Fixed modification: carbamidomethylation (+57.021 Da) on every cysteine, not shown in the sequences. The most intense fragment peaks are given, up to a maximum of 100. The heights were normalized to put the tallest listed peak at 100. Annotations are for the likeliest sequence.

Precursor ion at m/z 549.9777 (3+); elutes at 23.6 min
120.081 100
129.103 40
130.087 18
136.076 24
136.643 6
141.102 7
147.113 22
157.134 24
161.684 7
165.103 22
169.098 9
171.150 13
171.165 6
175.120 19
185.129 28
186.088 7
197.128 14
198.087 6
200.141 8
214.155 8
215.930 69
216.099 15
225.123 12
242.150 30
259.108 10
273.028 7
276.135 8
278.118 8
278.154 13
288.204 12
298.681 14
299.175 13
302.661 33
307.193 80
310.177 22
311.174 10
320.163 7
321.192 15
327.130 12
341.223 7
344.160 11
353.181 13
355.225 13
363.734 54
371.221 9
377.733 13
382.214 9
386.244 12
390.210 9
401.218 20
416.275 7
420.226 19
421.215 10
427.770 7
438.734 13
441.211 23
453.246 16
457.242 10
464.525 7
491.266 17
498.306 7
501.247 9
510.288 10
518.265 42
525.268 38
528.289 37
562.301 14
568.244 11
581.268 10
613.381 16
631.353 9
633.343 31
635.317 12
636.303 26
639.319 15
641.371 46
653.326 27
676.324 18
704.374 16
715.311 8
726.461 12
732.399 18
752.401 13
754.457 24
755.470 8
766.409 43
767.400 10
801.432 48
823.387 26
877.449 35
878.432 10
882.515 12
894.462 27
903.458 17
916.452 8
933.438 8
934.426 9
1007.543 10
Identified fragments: 147.113 (y1), 310.177 (y2), 525.268 (y4), 653.326 (y5), 766.409 (y6), 894.462 (y7), 528.289 (b4), 641.371 (b5), 321.192 (b5++), 754.457 (b6), 377.733 (b6++), 882.515 (b7), 498.306 (b8++), 129.103 (y1-H2O), 130.087 (y1-NH3), 420.226 (y3-H2O), 635.317 (y5-H2O), 636.303 (y5-NH3), 877.449 (y7-NH3), 438.734 (y7-H2O++), 613.381 (a5), 726.461 (a6), 457.242 (internal QLQS), 136.076 (imm. Y)
Match: RKNELLQLQSQYK
P(correct): 99%
Modifications: none | Chemical formula: C72H122N22O22 | Error: +0.5 ppm | Share of listed intensity explained: 31% | Cleavages seen: 8 of 12 | Protein: Spectrin alpha actinin (EmuJ_000151600, A0A087VZH0) | Precursor neutral mass: 1646.911 Da | Order not shown by the fragments: R1-E4, S10-Q11

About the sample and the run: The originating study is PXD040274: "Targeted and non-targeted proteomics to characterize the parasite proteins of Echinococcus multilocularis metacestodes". Sampled organism(s): Echinococcus multilocularis. The protease used was trypsin. Ions fragmented via HCD.